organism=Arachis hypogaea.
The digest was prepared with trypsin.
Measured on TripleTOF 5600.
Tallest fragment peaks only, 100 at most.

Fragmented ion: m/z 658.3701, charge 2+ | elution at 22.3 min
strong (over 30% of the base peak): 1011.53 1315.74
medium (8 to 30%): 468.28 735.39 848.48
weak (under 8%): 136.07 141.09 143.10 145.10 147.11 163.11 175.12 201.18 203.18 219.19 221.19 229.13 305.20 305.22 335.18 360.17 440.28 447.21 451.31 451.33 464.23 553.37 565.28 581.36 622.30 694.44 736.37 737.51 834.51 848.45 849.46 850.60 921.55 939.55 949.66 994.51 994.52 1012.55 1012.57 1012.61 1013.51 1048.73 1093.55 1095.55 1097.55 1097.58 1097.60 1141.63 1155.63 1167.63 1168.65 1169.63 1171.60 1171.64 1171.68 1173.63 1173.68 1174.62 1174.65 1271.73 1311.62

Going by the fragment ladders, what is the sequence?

A precursor at m/z 658.3701 with charge 2+ means a neutral mass of 1314.726 Da.

y ladder (C-terminus first), start = water + proton (19.018):
y1 175.12: +156.10 = R
y? 464.23: +289.11 = a gap, left open
y? 565.28: +101.05 = T
y? 622.30: +57.02 = G
y? 735.39: +113.09 = L/I
y? 848.48: +113.09 = L/I
From the last y ion to the intact peptide (MH+): 467.25 = Y with the terminal +304.21

The b series goes from the N-terminus, and its starting value is a proton (1.007):
b1 468.28: +467.27 = Y with the terminal +304.21
b2 581.36: +113.08 = L/I
b3 694.44: +113.08 = L/I
b? 939.55: +245.11 = a gap, left open
b? 1141.63: +202.08 = possibly A + M, or T + T (order not shown)
Delta mass, final b ion to full peptide (MH+ minus water): 156.09 = R

b 939.55 plus y 464.23 differs from the neutral mass plus two protons by 87.04 = S

From these steps alone: [iTRAQ8plex]-YLLGTS<202.08>R. I and L are not distinguished.

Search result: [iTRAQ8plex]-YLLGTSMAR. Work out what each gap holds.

- MA: calculated 202.078, observed 202.08
Whole peptide: calculated 1314.727 Da, measured 1314.726.

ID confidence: 0.99
Interpreted peaks:
1315.74	parent
848.48	y8
468.28	b1
735.39	y7
581.36	b2
622.30	y6
175.12	y1
440.28	a1
694.44	b3
229.13	y2-NH3
136.07	immonium Y
921.55	b6-H2O
553.37	a2
565.28	y5
464.23	y4
360.17	y3-NH3
1141.63	b8
447.21	y4-NH3
834.51	b5-H2O
939.55	b6